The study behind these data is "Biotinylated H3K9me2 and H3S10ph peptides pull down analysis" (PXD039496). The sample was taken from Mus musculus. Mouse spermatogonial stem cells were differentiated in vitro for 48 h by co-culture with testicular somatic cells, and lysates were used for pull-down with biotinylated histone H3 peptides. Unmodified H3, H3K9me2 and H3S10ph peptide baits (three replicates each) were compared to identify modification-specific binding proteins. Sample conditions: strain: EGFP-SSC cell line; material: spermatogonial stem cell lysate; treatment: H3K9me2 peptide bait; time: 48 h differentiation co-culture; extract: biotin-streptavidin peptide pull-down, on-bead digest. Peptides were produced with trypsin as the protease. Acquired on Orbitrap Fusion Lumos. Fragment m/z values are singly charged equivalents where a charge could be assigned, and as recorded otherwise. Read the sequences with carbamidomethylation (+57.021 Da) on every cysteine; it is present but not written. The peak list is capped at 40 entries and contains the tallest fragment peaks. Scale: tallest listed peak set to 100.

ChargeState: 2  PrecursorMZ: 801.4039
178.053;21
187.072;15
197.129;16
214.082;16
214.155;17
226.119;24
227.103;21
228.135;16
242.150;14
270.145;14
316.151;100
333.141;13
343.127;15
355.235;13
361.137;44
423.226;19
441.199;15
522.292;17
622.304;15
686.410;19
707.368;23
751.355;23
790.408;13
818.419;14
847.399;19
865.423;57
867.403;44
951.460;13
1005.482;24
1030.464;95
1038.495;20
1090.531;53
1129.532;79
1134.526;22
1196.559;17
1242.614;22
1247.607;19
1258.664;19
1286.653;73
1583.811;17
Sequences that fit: {"GGKPEPPAMPQPVPT(fo)A": 0.40}
Measured neutral mass: 1600.793 Da
What each peak is:
178.053;21 [n/a]
187.072;15 [n/a]
197.129;16 [n/a]
214.082;16 [n/a]
214.155;17 [n/a]
226.119;24 [b3-NH3]
227.103;21 [n/a]
228.135;16 [n/a]
242.150;14 [n/a]
270.145;14 [n/a]
316.151;100 [y3]
333.141;13 [n/a]
343.127;15 [n/a]
355.235;13 [n/a]
361.137;44 [n/a]
423.226;19 [PVPT(fo) internal]
441.199;15 [n/a]
522.292;17 [n/a]
622.304;15 [PPAMPQ internal]
686.410;19 [n/a]
707.368;23 [n/a]
751.355;23 [n/a]
790.408;13 [n/a]
818.419;14 [n/a]
847.399;19 [b9-H2O]
865.423;57 [b9]
867.403;44 [n/a]
951.460;13 [n/a]
1005.482;24 [n/a]
1030.464;95 [n/a]
1038.495;20 [n/a]
1090.531;53 [b11]
1129.532;79 [n/a]
1134.526;22 [n/a]
1196.559;17 [n/a]
1242.614;22 [n/a]
1247.607;19 [n/a]
1258.664;19 [a13]
1286.653;73 [b13]
1583.811;17 [n/a]